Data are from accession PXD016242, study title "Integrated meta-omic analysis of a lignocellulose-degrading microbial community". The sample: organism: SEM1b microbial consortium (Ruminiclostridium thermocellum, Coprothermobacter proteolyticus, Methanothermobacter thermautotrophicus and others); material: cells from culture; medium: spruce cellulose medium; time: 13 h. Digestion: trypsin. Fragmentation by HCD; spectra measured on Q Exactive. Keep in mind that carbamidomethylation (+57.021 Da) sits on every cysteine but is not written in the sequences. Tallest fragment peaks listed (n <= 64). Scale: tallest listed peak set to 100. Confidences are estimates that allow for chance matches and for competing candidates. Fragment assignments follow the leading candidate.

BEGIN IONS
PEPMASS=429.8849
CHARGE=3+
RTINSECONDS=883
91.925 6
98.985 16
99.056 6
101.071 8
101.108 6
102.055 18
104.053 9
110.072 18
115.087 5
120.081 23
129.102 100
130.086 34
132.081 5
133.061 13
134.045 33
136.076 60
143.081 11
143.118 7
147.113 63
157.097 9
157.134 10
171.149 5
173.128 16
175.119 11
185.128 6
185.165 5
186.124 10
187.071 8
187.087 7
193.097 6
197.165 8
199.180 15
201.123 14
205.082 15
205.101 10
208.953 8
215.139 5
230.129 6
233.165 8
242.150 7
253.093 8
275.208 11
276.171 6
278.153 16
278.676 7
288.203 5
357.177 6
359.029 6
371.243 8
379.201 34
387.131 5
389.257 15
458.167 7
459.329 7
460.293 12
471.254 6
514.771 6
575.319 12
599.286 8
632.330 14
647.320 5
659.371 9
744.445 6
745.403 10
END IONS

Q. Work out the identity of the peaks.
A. 147.113: y1 | 278.153: y2 | 379.201: y3 | 599.286: y5 | 276.171: b2 | 389.257: b3 | 460.293: b4 | 575.319: b5 | 129.102: y1-H2O | 130.086: y1-NH3 | 371.243: b3-H2O | 186.124: b3-H2O²⁺ | 101.108: a1 | 104.053: immonium M | 120.081: immonium F | 136.076: immonium Y

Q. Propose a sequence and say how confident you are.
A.
1. KFIADNGYTMK 99%

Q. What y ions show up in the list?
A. y1, y2, y3 and y5.